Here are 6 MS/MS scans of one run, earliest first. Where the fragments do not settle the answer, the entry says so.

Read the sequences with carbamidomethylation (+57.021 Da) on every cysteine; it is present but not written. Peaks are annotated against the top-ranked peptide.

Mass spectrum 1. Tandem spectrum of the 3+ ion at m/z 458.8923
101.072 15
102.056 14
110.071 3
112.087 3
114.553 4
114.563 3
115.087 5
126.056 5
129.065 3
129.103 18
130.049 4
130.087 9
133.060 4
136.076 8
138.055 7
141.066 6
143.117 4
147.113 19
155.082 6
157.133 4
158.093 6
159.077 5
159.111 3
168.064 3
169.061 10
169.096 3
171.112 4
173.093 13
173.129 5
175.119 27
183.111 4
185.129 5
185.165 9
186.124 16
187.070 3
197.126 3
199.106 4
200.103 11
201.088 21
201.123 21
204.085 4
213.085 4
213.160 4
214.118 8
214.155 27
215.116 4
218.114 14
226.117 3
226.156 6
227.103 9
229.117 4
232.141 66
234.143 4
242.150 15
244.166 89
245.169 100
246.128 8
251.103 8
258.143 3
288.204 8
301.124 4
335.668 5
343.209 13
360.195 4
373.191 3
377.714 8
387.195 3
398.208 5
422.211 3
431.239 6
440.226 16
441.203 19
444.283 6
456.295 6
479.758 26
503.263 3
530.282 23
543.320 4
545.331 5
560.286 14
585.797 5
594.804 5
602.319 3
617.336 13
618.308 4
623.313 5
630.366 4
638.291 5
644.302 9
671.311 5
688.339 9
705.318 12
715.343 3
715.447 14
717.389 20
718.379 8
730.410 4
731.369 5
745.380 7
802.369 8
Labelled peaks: 102.056 a1, 112.087 immonium R-NH3, 158.093 y1-NH3, 159.077 a2, 169.061 b2-H2O, 175.119 y1, 187.070 b2, 288.204 y2, 479.758 y9++, 530.282 y10++, 585.797 y11-H2O++, 594.804 y11++, 623.313 y12++, 745.380 y7
Ranking:
- EGETGRPGSSELR | good, 90%
PTMs: none | Chemical formula: C54H91N19O23 | Source protein: Sulfhydryl oxidase 1 (QSOX1, Q8JGM4) | Position in protein: 601-613 | Protein's organism: Gallus gallus | Order taken from the database: G5-R6, P7-E11

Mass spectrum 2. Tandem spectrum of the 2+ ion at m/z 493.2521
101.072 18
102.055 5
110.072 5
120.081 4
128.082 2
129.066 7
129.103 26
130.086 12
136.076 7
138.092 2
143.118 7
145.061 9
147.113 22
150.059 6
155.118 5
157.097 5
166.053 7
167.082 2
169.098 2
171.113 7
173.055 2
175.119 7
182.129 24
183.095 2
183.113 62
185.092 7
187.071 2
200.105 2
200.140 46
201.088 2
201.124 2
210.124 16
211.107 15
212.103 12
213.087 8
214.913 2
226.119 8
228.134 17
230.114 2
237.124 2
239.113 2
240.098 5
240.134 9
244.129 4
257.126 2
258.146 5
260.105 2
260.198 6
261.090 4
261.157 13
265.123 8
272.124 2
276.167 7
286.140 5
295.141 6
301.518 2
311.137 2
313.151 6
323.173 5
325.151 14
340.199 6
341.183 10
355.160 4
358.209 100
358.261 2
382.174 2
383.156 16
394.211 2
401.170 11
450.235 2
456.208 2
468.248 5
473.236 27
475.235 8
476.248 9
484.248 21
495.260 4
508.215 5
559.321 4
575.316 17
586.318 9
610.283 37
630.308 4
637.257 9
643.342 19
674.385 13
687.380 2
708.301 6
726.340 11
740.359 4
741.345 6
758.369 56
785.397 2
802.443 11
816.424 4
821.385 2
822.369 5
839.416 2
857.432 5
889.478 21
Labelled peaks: -
Ranking: no peptide assigned

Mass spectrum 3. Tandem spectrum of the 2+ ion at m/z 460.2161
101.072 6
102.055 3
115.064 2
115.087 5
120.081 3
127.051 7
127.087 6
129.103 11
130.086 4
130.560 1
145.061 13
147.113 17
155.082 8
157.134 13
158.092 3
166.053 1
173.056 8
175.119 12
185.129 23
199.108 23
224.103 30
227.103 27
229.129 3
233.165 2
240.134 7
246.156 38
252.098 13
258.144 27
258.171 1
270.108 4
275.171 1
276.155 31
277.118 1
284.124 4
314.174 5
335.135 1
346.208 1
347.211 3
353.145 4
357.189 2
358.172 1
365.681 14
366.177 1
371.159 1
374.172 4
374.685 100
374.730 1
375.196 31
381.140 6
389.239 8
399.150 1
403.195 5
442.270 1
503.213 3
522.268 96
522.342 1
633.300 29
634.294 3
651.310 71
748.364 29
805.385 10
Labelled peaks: 102.055 immonium E, 120.081 immonium F, 127.087 internal GP-CO, 155.082 internal GP, 158.092 y1-NH3, 175.119 y1, 199.108 internal PE-CO, 227.103 internal PE, 229.129 y2-NH3, 246.156 y2, 252.098 b3-NH3, 277.118 internal EF, 284.124 internal GPE, 357.189 y3-H2O, 358.172 y3-NH3, 365.681 y6-H2O++, 374.172 internal PEF, 374.685 y6++, 375.196 y3, 381.140 b4-NH3, 403.195 y7++, 503.213 internal PEFE, 522.268 y4, 633.300 y5-H2O, 651.310 y5, 748.364 y6, 805.385 y7
Ranking:
- NGPEFEAR | firm, 99%
PTMs: none | Chemical formula: C39H58N12O14 | Order taken from the database: none

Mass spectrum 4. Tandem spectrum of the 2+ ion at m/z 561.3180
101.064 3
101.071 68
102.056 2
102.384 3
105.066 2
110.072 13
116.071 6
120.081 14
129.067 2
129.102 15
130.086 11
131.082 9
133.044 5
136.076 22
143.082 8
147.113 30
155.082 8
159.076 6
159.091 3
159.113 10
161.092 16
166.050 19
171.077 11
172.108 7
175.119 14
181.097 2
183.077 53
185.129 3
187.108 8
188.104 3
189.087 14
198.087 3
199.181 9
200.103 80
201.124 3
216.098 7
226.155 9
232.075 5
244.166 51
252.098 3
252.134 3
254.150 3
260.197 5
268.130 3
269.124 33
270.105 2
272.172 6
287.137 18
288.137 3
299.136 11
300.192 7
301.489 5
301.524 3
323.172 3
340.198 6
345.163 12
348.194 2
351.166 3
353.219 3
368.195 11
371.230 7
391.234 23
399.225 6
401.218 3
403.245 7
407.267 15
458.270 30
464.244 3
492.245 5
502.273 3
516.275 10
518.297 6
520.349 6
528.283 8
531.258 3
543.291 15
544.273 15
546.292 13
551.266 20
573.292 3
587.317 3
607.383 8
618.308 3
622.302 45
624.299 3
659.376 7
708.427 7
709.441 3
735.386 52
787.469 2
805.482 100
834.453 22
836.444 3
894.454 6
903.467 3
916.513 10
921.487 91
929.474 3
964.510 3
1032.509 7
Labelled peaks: 101.071 immonium Q, 120.081 immonium F, 129.102 y1-H2O, 130.086 y1-NH3, 147.113 y1, 161.092 a2, 171.077 b2-H2O, 189.087 b2, 260.197 y2, 299.136 b3-H2O, 348.194 internal SIF, 399.225 internal PTSI, 403.245 y7++, 407.267 y3, 458.270 y8-H2O++, 502.273 y9-NH3++, 520.349 y4, 546.292 internal PTSIF, 607.383 y5, 659.376 internal PTSIFI, 708.427 y6, 787.469 y7-H2O, 805.482 y7, 916.513 y8-NH3
Ranking:
- TSQPTSIFIK | good, 90%
PTMs: none | Chemical formula: C51H84N12O16 | Source protein: Tubulin--tyrosine ligase (TTL, A0A8V0Z8P0) | Position in protein: 401-410 | Protein's organism: Gallus gallus | Order taken from the database: T1-S2
Further peaks fit a co-eluting peptide: AQSVIACFPK [z=2] - 200.103 b2, 244.166 y2, 287.137 b3, 391.234 y3, 551.266 y4, 622.302 y5, 735.386 y6, 834.453 y7, 921.487 y8

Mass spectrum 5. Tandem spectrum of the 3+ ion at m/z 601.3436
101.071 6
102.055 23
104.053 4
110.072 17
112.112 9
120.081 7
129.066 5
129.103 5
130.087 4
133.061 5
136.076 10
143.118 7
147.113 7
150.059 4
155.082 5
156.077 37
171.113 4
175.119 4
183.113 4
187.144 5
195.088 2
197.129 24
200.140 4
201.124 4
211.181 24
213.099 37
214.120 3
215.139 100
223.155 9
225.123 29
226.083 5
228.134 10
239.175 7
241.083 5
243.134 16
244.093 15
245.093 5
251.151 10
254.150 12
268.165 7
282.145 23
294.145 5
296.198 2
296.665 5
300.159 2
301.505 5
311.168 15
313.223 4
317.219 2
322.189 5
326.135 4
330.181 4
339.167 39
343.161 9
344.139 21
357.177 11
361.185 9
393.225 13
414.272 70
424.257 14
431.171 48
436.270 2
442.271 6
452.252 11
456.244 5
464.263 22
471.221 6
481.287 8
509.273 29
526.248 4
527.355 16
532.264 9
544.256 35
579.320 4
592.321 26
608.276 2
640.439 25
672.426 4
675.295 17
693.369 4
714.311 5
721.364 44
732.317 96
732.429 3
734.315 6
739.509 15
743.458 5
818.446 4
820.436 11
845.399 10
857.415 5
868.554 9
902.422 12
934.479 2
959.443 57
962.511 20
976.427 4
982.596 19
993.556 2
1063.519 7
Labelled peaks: -
Ranking: unassigned

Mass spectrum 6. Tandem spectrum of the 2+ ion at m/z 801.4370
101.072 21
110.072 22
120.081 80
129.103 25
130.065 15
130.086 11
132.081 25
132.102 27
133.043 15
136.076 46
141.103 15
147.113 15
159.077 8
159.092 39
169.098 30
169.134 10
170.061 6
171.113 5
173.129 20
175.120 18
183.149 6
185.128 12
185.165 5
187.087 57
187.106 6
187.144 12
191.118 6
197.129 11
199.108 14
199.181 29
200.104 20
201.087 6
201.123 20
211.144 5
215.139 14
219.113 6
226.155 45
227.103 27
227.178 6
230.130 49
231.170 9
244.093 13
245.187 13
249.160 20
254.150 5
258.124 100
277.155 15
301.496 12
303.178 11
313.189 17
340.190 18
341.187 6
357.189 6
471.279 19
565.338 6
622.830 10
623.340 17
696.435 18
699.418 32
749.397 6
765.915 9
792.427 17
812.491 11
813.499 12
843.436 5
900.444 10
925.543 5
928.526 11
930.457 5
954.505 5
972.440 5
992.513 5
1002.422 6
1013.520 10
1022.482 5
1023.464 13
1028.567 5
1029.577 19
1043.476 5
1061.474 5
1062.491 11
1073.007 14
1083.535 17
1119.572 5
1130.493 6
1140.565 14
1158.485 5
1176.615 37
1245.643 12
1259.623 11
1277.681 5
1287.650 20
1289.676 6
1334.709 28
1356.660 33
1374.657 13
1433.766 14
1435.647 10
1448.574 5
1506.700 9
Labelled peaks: -
Ranking: no confident match

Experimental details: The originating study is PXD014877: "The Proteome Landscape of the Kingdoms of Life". The peptides result from digestion with trypsin. Precursors were fragmented using HCD; instrument: Q Exactive.